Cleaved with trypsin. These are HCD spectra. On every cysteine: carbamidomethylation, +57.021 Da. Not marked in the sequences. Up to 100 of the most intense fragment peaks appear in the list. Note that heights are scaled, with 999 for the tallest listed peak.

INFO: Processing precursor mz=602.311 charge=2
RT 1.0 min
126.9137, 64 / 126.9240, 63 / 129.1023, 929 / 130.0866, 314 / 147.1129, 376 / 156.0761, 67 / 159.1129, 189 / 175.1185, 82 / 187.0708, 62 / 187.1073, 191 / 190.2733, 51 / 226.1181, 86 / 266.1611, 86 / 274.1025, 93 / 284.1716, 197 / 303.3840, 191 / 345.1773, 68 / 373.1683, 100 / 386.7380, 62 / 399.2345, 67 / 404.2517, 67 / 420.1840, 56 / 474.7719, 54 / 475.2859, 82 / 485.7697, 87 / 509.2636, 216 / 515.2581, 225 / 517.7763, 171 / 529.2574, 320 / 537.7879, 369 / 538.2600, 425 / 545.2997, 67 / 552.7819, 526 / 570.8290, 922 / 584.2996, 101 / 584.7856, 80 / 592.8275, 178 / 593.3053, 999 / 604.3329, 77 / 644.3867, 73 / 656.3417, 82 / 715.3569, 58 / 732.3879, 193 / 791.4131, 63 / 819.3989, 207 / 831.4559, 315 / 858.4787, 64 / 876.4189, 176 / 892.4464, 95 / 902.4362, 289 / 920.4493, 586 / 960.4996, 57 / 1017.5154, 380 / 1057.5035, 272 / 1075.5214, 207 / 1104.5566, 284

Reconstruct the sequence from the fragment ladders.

Since the precursor at m/z 602.311 has charge 2+, its neutral mass is 1202.607 Da.

Reading from the C-terminal end, the y series starts at water plus a proton (19.018):
y1 147.1129: +128.0951 = K
y3 404.2517: +257.1388 = a gap that may be E + K, or R + T (this step gives no order)
y4 475.2859: +71.0342 = A
y5 604.3329: +129.0470 = E
y6 732.3879: +128.0550 = Q
y7 831.4559: +99.0680 = V
y8 960.4996: +129.0437 = E
y9 1017.5154: +57.0158 = G
y10 1104.5566: +87.0412 = S
Remaining mass between the last y ion and MH+: 99.06 = V

Reading from the N-terminal end, the b series starts at a proton (1.007):
b2 187.1073: +186.1000 = a gap that may be S + V (this step gives no order)
b? 373.1683: +186.0610 = a gap that may be W, or A + D, or E + G (this step gives no order)
b? 1057.5035: +684.3352 = a gap of unknown composition
From: last b ion; to: whole peptide (MH+ - H2O); difference: 128.10 = K

Partial sequence: VSGEVQEA{257.1388}K.

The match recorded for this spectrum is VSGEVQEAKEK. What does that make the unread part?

Gap 257.1388 -> KE (257.138)
Its calculated mass is 1202.614 Da, and the precursor gives 1202.607.

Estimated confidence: 90%
Assignments: y1-H2O (129.10), y1-NH3 (130.09), y1 (147.11), a2 (159.11), internal GE (187.07), b2 (187.11), b3-H2O (226.12), internal SGE (274.10), a4 (345.18), b4 (373.17), y3 (404.25), y4 (475.29), y9²⁺ (509.26), b10²⁺ (529.26), y10²⁺ (552.78), prec-H2O²⁺ (593.31), y5 (604.33), y6-NH3 (715.36), y6 (732.39), y7 (831.46), y8 (960.50), y9 (1017.52), b10 (1057.50), y10 (1104.56)